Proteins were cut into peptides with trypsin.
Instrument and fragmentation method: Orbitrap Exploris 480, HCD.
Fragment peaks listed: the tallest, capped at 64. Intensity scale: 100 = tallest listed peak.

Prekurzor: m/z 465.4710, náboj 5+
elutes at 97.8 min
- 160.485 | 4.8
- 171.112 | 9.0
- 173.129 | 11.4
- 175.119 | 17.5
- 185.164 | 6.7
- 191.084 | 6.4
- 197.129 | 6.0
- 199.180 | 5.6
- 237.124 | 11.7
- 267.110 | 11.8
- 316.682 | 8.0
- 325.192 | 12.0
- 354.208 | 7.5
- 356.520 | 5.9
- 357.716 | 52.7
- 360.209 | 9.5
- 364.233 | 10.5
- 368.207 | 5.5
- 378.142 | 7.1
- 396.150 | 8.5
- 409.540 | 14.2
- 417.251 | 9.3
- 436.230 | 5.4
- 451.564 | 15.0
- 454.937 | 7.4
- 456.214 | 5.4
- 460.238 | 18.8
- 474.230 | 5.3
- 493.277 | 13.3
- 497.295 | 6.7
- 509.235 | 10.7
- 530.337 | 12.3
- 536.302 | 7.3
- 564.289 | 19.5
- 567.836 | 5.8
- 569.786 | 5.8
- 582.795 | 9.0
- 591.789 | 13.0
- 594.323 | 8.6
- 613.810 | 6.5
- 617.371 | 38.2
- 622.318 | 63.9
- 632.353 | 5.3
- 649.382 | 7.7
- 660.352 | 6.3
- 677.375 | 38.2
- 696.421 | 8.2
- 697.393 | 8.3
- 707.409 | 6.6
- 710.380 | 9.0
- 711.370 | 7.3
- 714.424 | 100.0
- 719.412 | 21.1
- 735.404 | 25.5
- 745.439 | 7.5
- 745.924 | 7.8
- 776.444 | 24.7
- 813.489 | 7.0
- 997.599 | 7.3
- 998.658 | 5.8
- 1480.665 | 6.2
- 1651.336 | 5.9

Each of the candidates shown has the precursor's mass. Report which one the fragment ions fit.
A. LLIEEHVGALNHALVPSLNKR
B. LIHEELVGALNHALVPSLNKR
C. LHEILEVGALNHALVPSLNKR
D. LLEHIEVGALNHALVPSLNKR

B; LIHEELVGALNHALVPSLNKR.

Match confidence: 0.99
Fragment ions: y1 (175.119); VP internal (197.129); a2 (199.180); HE internal (267.110); y6²⁺ (357.716); b3 (364.233); b6²⁺ (368.207); HEE-H2O internal (378.142); HEE internal (396.150); y3 (417.251); ALNH internal (436.230); b4 (493.277); y14³⁺ (497.295); IHEE internal (509.235); y4 (530.337); y10²⁺ (567.836); a5 (594.323); y5 (617.371); b5 (622.318); y6-H2O (696.421); y6-NH3 (697.393); a6 (707.409); y6 (714.424); b6 (735.404); y14²⁺ (745.439); y7 (813.489); y9 (997.599)